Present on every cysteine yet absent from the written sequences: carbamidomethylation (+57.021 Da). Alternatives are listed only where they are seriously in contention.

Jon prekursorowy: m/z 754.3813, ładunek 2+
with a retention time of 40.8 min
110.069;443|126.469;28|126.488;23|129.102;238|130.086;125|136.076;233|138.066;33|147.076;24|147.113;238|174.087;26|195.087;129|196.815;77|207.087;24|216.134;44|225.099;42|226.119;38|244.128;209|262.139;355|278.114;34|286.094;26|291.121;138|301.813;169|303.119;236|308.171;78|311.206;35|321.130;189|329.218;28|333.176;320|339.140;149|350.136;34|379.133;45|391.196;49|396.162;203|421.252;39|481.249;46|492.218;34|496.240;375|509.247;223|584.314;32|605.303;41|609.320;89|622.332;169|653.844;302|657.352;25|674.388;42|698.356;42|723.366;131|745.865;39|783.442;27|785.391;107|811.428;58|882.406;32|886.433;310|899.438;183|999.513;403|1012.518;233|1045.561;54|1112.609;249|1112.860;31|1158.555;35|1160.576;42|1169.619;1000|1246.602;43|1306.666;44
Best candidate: NSHGLLYNIYADK (prob. 99%)
Mods: none
Elemental formula: C68H102N18O21
Backbone bonds with an ion: 11 of 12
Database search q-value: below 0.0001
From protein: Glutaminase GtaA (SMACR_06286, A0A8S8ZZ04)
Location: 566-578
Stretches of unproven order: N1-S2
Fragment ions: Imm-H at 110.069; y1-H2O at 129.102; y1-NH3 at 130.086; Imm-Y at 136.076; y1 at 147.113; a2 at 174.087; int HG at 195.087; int SH-H2O at 207.087; int SH at 225.099; y2-H2O at 244.128; y2 at 262.139; int YN at 278.114; int HGL at 308.171; b3-H2O at 321.130; y3 at 333.176; b3 at 339.140; int YAD at 350.136; b4-NH3 at 379.133; int LYN at 391.196; b4 at 396.162; a5 at 481.249; b5-NH3 at 492.218; y4 at 496.240; b5 at 509.247; b6-NH3 at 605.303; y5 at 609.320; b6 at 622.332; y11(2+) at 653.844; y6 at 723.366; precursor-NH3(2+) at 745.865; b7 at 785.391; b8-NH3 at 882.406; y7 at 886.433; b8 at 899.438; y8 at 999.513; b9 at 1012.518; y9 at 1112.609; b10-NH3 at 1158.555; y10 at 1169.619; b11 at 1246.602; y11 at 1306.666

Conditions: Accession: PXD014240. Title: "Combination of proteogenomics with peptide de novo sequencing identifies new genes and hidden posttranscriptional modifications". Origin (species): Sordaria macrospora. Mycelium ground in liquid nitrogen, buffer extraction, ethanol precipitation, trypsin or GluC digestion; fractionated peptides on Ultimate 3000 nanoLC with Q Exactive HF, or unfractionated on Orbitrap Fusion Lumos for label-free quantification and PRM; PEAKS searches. Sample details: strain: R19027 (wild type); genotype: wild type; genome: PRJNA391581; material: mycelium; time: 7 days; medium: BMM liquid medium; method: trypsin digestion, pH 8. Digested with trypsin.